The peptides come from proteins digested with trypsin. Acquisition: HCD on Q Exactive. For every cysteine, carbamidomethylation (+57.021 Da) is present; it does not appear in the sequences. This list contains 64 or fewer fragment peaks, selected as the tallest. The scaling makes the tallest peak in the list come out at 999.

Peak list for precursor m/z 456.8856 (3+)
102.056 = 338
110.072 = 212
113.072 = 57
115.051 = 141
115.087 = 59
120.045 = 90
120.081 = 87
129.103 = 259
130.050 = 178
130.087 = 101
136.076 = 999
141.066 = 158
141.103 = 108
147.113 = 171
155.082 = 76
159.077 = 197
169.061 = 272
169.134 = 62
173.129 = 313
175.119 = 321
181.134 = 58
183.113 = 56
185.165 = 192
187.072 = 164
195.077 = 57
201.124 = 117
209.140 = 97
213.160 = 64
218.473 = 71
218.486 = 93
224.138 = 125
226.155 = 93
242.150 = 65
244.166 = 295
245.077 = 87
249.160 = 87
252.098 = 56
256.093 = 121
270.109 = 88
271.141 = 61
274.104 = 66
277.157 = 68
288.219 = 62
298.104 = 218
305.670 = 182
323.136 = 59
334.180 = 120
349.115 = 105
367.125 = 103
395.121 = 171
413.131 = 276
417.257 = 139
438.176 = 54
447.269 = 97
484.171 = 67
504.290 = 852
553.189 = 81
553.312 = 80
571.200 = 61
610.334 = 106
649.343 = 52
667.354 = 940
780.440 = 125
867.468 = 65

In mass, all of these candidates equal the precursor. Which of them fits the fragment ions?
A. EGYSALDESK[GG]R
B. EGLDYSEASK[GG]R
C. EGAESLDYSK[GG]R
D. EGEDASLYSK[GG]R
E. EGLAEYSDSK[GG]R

Choose D, EGEDASLYSK[GG]R.

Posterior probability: 0.99
Assignments:
102.056,a1
136.076,immonium Y
159.077,a2
169.061,b2-H2O
173.129,internal SL-CO
175.119,y1
183.113,internal SL-H2O
187.072,b2
201.124,internal SL
245.077,internal ED
249.160,internal LY-CO
256.093,internal DAS-H2O
274.104,internal DAS
277.157,internal LY
298.104,b3-H2O
334.180,y4^2
413.131,b4-H2O
417.257,y2
484.171,b5-H2O
504.290,y3
571.200,b6-H2O
649.343,y4-H2O
667.354,y4
780.440,y5
867.468,y6